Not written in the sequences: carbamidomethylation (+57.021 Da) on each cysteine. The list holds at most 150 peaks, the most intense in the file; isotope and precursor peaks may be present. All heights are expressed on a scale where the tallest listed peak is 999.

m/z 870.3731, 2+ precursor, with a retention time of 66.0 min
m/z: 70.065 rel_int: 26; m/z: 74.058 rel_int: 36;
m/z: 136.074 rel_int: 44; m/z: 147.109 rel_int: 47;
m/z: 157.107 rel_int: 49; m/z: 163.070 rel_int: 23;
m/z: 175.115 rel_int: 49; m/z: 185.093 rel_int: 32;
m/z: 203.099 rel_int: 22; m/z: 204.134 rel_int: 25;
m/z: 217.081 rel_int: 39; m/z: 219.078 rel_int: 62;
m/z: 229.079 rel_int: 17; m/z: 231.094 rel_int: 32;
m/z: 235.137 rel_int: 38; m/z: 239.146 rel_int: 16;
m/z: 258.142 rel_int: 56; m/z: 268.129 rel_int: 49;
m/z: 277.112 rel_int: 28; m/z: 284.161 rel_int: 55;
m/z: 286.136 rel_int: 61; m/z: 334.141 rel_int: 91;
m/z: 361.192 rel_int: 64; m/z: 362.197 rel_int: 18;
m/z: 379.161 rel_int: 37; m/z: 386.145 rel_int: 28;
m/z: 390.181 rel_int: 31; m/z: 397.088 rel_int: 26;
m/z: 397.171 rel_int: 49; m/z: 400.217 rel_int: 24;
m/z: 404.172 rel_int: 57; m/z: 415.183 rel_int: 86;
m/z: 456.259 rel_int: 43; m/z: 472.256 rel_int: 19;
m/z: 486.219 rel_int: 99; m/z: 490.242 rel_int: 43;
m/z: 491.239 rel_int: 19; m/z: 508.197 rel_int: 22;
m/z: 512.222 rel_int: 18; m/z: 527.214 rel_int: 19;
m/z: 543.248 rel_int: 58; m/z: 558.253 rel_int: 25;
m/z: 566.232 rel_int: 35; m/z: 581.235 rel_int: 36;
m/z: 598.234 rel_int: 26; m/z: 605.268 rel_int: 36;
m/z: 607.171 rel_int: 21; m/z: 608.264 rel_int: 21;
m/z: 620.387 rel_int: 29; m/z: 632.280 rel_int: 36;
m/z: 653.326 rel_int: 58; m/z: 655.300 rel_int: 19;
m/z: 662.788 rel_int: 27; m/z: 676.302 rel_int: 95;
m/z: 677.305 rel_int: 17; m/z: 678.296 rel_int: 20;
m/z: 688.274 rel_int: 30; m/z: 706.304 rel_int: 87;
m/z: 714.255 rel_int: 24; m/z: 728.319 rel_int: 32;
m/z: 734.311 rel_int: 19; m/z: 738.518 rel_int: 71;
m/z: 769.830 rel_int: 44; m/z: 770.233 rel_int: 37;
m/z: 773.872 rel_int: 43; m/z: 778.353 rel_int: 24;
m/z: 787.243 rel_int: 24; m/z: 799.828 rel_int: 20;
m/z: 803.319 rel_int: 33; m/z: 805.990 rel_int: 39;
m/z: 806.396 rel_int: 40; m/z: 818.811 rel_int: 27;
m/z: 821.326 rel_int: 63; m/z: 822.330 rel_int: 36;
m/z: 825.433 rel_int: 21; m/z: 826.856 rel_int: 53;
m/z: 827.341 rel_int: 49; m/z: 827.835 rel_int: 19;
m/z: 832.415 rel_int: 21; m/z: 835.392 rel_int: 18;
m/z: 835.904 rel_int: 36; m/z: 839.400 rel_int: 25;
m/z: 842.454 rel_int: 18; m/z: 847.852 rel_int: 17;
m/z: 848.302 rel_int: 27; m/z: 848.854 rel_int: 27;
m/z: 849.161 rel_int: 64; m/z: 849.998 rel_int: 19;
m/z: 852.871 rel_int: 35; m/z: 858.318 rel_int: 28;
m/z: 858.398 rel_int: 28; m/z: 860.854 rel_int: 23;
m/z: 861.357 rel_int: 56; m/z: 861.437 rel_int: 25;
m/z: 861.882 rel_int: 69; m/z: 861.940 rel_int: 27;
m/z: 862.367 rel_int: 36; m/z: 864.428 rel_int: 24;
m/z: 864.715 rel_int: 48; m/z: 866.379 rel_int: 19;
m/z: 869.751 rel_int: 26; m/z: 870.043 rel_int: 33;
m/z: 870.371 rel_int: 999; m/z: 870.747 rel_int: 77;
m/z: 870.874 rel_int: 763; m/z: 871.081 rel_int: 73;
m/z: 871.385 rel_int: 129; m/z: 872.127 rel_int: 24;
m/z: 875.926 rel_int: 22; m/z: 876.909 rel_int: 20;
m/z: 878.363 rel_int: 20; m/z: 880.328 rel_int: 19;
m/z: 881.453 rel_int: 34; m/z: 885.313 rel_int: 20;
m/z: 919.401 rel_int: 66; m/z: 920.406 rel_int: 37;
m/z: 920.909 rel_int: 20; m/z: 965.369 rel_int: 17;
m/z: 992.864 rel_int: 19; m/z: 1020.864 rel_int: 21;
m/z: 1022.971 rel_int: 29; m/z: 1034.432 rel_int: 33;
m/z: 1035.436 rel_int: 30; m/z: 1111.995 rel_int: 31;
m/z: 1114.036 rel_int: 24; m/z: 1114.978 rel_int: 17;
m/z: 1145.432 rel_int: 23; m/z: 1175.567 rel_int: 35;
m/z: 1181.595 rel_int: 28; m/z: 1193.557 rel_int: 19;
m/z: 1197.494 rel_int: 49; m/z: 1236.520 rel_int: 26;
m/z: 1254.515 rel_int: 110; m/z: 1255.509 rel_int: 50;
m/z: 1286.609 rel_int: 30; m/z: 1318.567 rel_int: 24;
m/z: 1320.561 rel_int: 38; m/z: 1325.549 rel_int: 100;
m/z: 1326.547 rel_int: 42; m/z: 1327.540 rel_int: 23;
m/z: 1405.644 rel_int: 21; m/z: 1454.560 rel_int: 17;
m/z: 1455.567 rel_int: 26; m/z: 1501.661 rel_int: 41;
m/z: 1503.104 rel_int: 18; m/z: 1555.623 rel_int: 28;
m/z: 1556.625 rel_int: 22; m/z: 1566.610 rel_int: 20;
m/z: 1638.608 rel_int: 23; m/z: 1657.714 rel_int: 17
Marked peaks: 870.371 (precursor++) | 870.874 (precursor++ iso1) | 1254.515 (y10) | 1325.549 (y11) | 486.219 (b5) | 676.302 (y5) | 706.304 (b7) | 415.183 (b4) | 919.401 (y7) | 361.192 (y2) | 821.326 (b8) | 286.136 (b3) | 543.248 (b6) | 258.142 (a3) | 861.357 (precursor-H2O++) | 826.856 (y14++) | 1255.509 (y10 iso1) | 1197.494 (y9) | 397.171 (b4-H2O) | 268.129 (b3-H2O) | 157.107 (y1-H2O) | 136.074 (imm. Y) | 490.242 (y3) | 1326.547 (y11 iso1) | 920.406 (y7 iso1) | 822.330 (b8 iso1) | 605.268 (y4) | 1034.432 (y8) | 803.319 (b8-H2O) | 185.093 (b2) | 1035.436 (y8 iso1) | 1555.623 (y13) | 70.065 (imm. P) | 1236.520 (y10-H2O) | 1327.540 (y11 iso2) | 1556.625 (y13 iso1) | 878.363 (b9) | 362.197 (y2 iso1) | 677.305 (y5 iso1)
Interpretation: SPTEAGYDGWADEWR
Conf.: almost certain
Molecular formula: C77H102N20O27
Calculated mass: 1738.7223 Da
Intensity explained: 51%
Backbone bonds with an ion: 13 of 14
Source protein: Adhesin (znuA, I3R775)
Position in protein: 341-355
Organism: Haloferax mediterranei
Stretches of unproven order: W14-R15

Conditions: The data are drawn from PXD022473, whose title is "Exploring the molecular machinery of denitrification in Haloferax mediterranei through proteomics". The sample is from Haloferax mediterranei ATCC 33500. Sample conditions: strain: R-4 (ATCC 33500); material: membrane fraction (detergent micelles); genotype: wild type; treatment: anaerobic with 50 mM nitrate (denitrifying); time: 6 days anaerobic incubation; medium: 20% salt water with 0.5% yeast extract; extract: Triton X-100 solubilised membrane proteins; method: reversed-phase peptide LC, positive ESI QTOF, Auto MS/MS. Protein cleavage by trypsin. Spectra were acquired by CID fragmentation.